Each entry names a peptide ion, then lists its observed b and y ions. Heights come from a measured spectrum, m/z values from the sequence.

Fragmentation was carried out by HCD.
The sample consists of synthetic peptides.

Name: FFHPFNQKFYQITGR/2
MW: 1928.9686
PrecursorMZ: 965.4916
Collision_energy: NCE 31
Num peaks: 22
175.119 4 y1
232.140 3 y2
333.188 6 y3
432.203 73 b3
446.272 4 y4
574.331 4 y5
627.833 3 y10++
676.324 3 b5
701.367 4 y11++
737.394 7 y6
749.894 44 y12++
790.367 2 b6
818.423 30 y13++
884.462 13 y7
891.957 5 y14++
1012.557 12 y8
1046.521 3 b8
1140.616 6 y9
1254.659 9 y10
1401.727 12 y11
1498.780 100 y12
1635.839 3 y13

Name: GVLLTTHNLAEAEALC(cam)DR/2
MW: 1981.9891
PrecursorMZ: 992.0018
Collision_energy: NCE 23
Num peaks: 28
175.119 44 y1
270.181 35 b3
383.265 9 b4
450.177 30 y3
484.313 7 b5
563.261 14 y4
634.298 51 y5
699.825 25 y12++
722.420 46 b7
750.349 28 y13++
763.340 24 y6
800.873 67 y14++
834.377 48 y7
836.462 45 b8
857.415 61 y15++
913.957 60 y16++
949.547 53 b9
963.420 61 y8
1020.584 48 b10
1034.457 78 y9
1147.541 50 y10
1149.626 43 b11
1220.663 11 b12
1261.584 100 y11
1349.706 36 b13
1398.643 52 y12
1533.827 11 b15
1600.738 14 y14

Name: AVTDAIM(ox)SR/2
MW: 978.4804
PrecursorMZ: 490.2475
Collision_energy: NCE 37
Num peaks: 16
171.113 100 b2
175.119 20 y1
261.639 4 y4++
262.151 22 y2
272.160 9 b3
297.157 2 y5++
354.671 1 y6++
387.187 4 b4
405.195 1 y7++
409.186 45 y3
522.270 43 y4
593.308 82 y5
708.334 46 y6
718.344 2 b7
809.382 62 y7
908.451 1 y8

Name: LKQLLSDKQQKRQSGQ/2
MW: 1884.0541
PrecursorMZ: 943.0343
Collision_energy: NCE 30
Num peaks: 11
242.186 47 b2
370.245 100 b3
483.329 45 b4
575.290 38 y5
596.413 28 b5
645.331 17 y11++
703.385 19 y6
758.416 27 y13++
798.472 20 b7
822.445 35 y14++
886.492 35 y15++

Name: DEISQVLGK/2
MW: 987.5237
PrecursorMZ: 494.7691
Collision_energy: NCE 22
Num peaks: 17
147.113 2 y1
204.134 23 y2
245.077 92 b2
316.192 1 y6++
317.218 10 y3
358.161 19 b3
372.734 16 y7++
416.287 6 y4
437.256 1 y8++
445.193 4 b4
544.345 9 y5
573.251 1 b5
631.377 100 y6
672.320 7 b6
744.461 88 y7
785.404 7 b7
842.425 1 b8

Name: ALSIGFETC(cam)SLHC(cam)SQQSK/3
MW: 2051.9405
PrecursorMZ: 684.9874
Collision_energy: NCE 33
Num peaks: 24
147.113 9 y1
185.128 44 b2
234.145 20 y2
272.160 30 b3
362.203 9 y3
437.695 6 y7++
442.266 1 b5
490.262 3 y4
537.753 1 y9++
577.294 13 y5
617.769 11 y10++
668.293 29 y11++
732.814 22 y12++
737.325 29 y6
806.348 22 y13++
834.859 100 y14++
874.384 40 y7
891.401 15 y15++
934.917 27 y16++
987.468 11 y8
1074.500 19 y9
1234.530 14 y10
1335.578 13 y11
1464.621 5 y12

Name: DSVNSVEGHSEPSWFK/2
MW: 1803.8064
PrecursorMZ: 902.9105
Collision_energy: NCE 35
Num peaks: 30
147.113 40 y1
203.066 28 b2
294.181 65 y2
302.135 12 b3
416.178 11 b4
480.261 20 y3
503.210 20 b5
509.243 4 y8++
537.754 3 y9++
567.293 10 y4
602.275 6 y10++
602.278 6 b6
651.809 4 y11++
664.345 100 y5
695.325 8 y12++
752.347 11 y13++
793.388 14 y6
801.881 3 y14++
845.397 3 y15++
880.420 30 y7
925.401 9 b9
1012.433 8 b10
1017.479 18 y8
1074.500 30 y9
1141.476 13 b11
1203.543 26 y10
1302.611 6 y11
1325.560 5 b13
1389.643 7 y12
1503.686 4 y13

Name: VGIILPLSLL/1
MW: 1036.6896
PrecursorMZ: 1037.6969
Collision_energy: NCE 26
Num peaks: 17
132.102 1 y1
157.097 1 b2
245.186 1 y2
270.181 6 b3
332.218 3 y3
383.265 28 b4
445.302 1 y4
496.349 21 b5
542.355 100 y5
593.402 8 b6
655.439 16 y6
706.486 7 b7
768.523 1 y7
793.518 10 b8
881.607 1 y8
906.602 7 b9
938.628 1 y9

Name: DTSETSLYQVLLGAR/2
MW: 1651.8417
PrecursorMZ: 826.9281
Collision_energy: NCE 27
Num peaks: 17
175.119 13 y1
217.082 28 b2
303.178 57 y3
416.262 40 y4
433.157 9 b4
529.346 34 y5
534.204 8 b5
628.414 16 y6
734.320 6 b7
756.473 52 y7
919.536 100 y8
1032.620 38 y9
1119.652 57 y10
1124.511 7 b10
1220.700 46 y11
1349.742 11 y12
1436.774 7 y13

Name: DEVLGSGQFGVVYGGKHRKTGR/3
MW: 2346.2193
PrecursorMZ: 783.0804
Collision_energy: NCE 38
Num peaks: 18
175.119 28 y1
232.140 3 y2
245.077 100 b2
333.188 3 y3
344.145 19 b3
461.283 7 y4
498.794 3 y9++
580.326 5 y10++
629.860 8 y11++
679.394 2 y12++
707.905 13 y13++
781.439 11 y14++
845.468 2 y15++
873.979 9 y16++
917.495 9 y17++
946.006 35 y18++
1002.548 15 y19++
1159.644 2 y10

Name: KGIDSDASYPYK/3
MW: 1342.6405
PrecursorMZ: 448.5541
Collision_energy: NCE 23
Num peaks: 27
147.113 8 y1
204.118 10 y3++
207.621 1 b4++
251.137 1 b5++
285.650 11 y4++
299.208 4 b3
308.650 4 b6++
310.176 9 y2
329.166 5 y5++
344.169 3 b7++
364.684 12 y6++
387.685 5 b8++
407.229 100 y3
414.235 11 b4
422.198 1 y7++
501.267 11 b5
517.743 1 b10++
570.292 37 y4
579.769 1 y10++
599.275 2 b11++
616.294 64 b6
657.324 47 y5
687.331 25 b7
728.361 14 y6
774.363 21 b8
843.388 2 y7
937.426 3 b9

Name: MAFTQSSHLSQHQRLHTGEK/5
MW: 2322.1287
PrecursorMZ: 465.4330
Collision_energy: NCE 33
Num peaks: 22
147.113 82 y1
203.085 38 b2
276.155 9 y2
333.177 39 y3
350.153 6 b3
420.738 6 y7++
434.225 61 y4
524.278 40 y13+++
553.289 48 y14+++
553.297 48 y9++
571.283 25 y5
582.299 48 y15+++
624.986 7 y16+++
658.668 50 y17+++
660.842 100 y11++
717.384 91 y12++
785.914 41 y13++
829.430 40 y14++
872.945 92 y15++
968.527 17 y8
1105.586 9 y9
1320.677 10 y11

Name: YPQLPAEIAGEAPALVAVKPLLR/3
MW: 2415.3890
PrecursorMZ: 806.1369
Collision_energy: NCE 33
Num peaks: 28
175.119 17 y1
261.123 2 b2
288.203 2 y2
313.721 4 y5++
363.255 3 y6++
389.182 7 b3
398.774 7 y7++
448.308 11 y8++
498.340 66 y4
502.266 23 b4
504.850 5 y9++
588.895 44 y11++
624.414 16 y12++
626.435 36 y5
688.935 3 y13++
717.446 19 y14++
725.503 26 y6
752.964 28 y15++
796.540 63 y7
895.609 38 y8
958.072 32 y19++
1008.693 13 y9
1079.730 8 y10
1176.783 100 y11
1247.820 28 y12
1376.862 6 y13
1433.884 16 y14
1504.921 9 y15

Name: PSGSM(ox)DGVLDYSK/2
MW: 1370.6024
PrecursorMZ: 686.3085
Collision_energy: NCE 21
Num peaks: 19
147.113 25 y1
185.092 42 b2
234.145 42 y2
329.146 10 b4
397.208 100 y3
476.181 13 b5
512.235 50 y4
591.208 64 b6
594.266 19 y11++
625.319 46 y5
637.782 56 y12++
747.298 35 b8
781.409 59 y7
860.382 22 b9
896.436 13 y8
975.409 63 b10
1130.503 13 y10
1187.525 44 y11
1274.557 33 y12